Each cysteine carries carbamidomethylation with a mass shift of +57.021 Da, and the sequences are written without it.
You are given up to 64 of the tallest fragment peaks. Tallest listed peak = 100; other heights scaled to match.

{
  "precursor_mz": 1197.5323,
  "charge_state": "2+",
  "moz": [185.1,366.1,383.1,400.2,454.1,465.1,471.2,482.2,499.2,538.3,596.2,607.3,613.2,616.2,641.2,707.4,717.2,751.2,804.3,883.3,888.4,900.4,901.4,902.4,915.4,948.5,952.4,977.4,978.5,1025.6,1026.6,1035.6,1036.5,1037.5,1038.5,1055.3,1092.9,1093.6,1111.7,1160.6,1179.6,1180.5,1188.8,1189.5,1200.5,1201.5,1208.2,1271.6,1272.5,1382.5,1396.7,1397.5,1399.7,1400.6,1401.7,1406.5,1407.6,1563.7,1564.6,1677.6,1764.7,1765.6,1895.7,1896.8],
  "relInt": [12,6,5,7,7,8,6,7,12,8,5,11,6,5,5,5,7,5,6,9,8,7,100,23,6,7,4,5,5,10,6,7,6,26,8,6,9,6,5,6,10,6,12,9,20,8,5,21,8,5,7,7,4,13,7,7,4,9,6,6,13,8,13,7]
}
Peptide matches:
#1 GNNNVMSNYEAYK(+8.01)PSTGAMGDR(+10.01) (confidence 0.99)
Monoisotopic mass: 2393.0495 Da
Intensity explained: 63%
Cleavages seen: 12 of 21
Organism: Homo sapiens
Precursor neutral mass: 2393.050 Da
Stretches of unproven order: G1-N4, S7-N8, S15-T16, G17-D21
Peaks accounted for:
901.4,y9
1037.5,y10
902.4,y9 isotope
1271.6,y12
1200.5,y11
1400.6,y13
1764.7,y16
1895.7,y17
1188.8,precursor-H2O^2+
185.1,y1
499.2,b5
883.3,y9-H2O or y16^2+
1563.7,y14
1765.6,y16 isotope
1272.5,y12 isotope
1038.5,y10 isotope
1201.5,y11 isotope
1896.8,y17 isotope
1401.7,y13 isotope
948.5,y17^2+
400.2,b4
482.2,b5-NH3
804.3,y8
613.2,b6-NH3
1564.6,y14 isotope
977.4,b9-NH3
1382.5,y13-H2O
383.1,b4-NH3
616.2,y6

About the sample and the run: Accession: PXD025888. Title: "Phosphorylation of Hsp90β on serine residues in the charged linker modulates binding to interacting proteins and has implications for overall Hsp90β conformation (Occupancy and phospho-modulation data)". Sampled organism(s): Homo sapiens. Instrument: Orbitrap Fusion. Fragments were measured at unit resolution, so match them within 0.5 m/z.